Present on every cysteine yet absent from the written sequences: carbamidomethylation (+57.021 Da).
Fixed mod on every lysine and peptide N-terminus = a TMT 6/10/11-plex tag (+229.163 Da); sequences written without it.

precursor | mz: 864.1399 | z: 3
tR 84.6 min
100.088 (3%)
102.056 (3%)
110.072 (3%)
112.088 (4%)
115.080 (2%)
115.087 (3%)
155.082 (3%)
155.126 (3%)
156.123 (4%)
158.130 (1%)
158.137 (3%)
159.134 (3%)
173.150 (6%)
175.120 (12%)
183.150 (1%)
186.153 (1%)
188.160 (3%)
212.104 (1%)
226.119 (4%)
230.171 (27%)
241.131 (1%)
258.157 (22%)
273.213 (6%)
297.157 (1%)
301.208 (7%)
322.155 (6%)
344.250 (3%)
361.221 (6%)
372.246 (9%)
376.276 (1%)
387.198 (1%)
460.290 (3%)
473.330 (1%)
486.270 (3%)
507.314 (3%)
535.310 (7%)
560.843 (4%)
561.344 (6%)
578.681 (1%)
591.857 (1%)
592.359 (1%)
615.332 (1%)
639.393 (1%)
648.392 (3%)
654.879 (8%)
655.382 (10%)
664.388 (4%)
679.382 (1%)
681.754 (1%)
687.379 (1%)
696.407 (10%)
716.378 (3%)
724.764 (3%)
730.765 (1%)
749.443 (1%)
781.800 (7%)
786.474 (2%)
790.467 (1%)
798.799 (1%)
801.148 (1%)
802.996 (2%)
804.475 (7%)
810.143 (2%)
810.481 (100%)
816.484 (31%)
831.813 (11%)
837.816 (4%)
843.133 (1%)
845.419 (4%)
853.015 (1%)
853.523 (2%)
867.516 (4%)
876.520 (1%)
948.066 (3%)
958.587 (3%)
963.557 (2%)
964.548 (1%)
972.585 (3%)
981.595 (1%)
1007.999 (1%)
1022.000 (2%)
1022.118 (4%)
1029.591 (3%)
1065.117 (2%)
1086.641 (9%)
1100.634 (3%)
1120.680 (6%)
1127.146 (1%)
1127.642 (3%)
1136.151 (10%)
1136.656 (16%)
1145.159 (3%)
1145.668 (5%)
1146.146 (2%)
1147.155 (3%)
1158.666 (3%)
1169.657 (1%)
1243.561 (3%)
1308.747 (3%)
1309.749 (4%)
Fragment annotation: 230.171 tag ion, 258.157 y(2)-CH4SO, 175.120 y(1), 696.407 y(6)-CH4SO, 372.246 b(2), 301.208 b(1), 535.310 b(3), 273.213 a(1), 1120.680 b(6), 322.155 y(2), 112.088 immonium R-NH3, 560.843 b(6)^2+, 507.314 a(3), 102.056 immonium E, 648.392 b(4), 486.270 y(4)-CH4SO, 344.250 a(2), 387.198 y(3)-CH4SO
Top hit: AAYLKDGS[Phospho]KEPIVEM[Oxidation]R (prob. 0.90)
Calculated mass: 2589.3846 Da; Share of listed intensity explained: 26%; Backbone bonds with an ion: 7 of 15; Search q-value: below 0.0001; Source protein: Neural cell adhesion molecule 2 (Ncam2, O35136); Position in protein: 758-773; Species: Mus musculus; Observed mass: 2589.398 Da

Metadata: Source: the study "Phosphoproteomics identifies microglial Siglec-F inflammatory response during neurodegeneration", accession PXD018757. Organism(s): Mus musculus. Recorded for this sample: method: TMT labelled, phosphopeptide enrichment, LC-MS/MS. Digestion: trypsin. Fragmentation: HCD.